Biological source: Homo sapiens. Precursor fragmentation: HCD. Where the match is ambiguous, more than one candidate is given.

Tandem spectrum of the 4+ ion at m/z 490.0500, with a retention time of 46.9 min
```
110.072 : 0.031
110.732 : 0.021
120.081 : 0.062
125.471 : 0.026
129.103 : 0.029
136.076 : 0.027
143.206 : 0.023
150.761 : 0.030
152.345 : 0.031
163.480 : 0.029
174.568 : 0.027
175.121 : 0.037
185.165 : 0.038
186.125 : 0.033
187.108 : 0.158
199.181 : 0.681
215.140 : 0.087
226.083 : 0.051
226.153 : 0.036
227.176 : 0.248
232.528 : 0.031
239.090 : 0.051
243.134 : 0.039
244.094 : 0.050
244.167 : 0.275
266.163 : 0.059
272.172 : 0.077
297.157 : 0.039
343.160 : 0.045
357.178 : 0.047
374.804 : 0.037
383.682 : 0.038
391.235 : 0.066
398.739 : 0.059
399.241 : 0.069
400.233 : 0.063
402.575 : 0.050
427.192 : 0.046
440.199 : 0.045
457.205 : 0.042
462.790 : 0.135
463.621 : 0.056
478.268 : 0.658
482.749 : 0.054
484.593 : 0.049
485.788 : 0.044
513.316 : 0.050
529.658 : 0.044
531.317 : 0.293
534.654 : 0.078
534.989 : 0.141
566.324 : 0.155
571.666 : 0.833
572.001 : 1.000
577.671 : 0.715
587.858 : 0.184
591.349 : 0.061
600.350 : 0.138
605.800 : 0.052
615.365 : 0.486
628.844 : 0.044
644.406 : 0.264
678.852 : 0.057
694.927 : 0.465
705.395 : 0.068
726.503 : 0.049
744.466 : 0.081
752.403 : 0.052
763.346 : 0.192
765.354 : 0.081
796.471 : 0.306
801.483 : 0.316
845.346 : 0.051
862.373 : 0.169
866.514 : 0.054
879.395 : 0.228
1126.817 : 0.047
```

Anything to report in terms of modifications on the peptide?
The answer is no.

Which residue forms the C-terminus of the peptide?
The residue is arginine (R).

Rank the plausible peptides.
LLENVTLIHKPVSLQPR 90%

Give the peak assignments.
y15^3+ = 577.671 | a2 = 199.181 | y16^3+ = 615.365 | y12^2+ = 694.927 | y14^2+ = 801.483 | y7 = 796.471 | y9^2+ = 531.317 | y11^2+ = 644.406 | b2 = 227.176 | y10^2+ = 587.858 | int VS = 187.108 | y14^3+ M+1 = 534.989 | y5 = 600.350 | y8^2+ = 462.790 | int TL = 215.140 | y13^2+ = 744.466 | y14^3+ = 534.654 | y2 = 272.172 | y3 = 400.233 | y7^2+ = 398.739 | int HK = 266.163 | y12^3+ = 463.621 | int EN-18 = 226.083 | int EN = 244.094 | y4 = 513.316 | int LEN = 357.178 | int ENV = 343.160 | precursor-17^4+ = 485.788 | int LE = 243.134 | y1 = 175.121 | immonium H = 110.072